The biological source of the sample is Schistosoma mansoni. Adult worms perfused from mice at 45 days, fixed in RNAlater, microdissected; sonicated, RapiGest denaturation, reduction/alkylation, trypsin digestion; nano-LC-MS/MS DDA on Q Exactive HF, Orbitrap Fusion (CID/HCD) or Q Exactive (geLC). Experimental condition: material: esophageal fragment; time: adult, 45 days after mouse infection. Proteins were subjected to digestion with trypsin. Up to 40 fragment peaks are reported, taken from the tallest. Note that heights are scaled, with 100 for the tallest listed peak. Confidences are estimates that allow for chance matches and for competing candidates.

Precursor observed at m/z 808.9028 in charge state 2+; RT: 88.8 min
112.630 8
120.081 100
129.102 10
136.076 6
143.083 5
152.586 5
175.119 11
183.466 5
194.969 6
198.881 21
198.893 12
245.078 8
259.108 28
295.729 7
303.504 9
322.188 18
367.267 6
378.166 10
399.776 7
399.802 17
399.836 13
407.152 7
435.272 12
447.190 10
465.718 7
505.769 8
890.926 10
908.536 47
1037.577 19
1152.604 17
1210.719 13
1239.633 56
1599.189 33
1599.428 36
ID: [Acetyl]-SFTSDEVNFLIFR (confidence 99%)
Calculated mass: 1615.7882 Da
Mass error: +1.7 ppm
Protein match: Transducin beta-like (G4M196)
Residues: 2-14
Organism: Schistosoma mansoni
Neutral mass: 1615.791 Da
Labelled peaks:
Imm-F	120.081
y1	175.119
int(DE)	245.078
b2-H2O	259.108
y2	322.188
b3	378.166
y3	435.272
b4-H2O	447.190
y7	908.536
y8	1037.577
y9	1152.604
y10	1239.633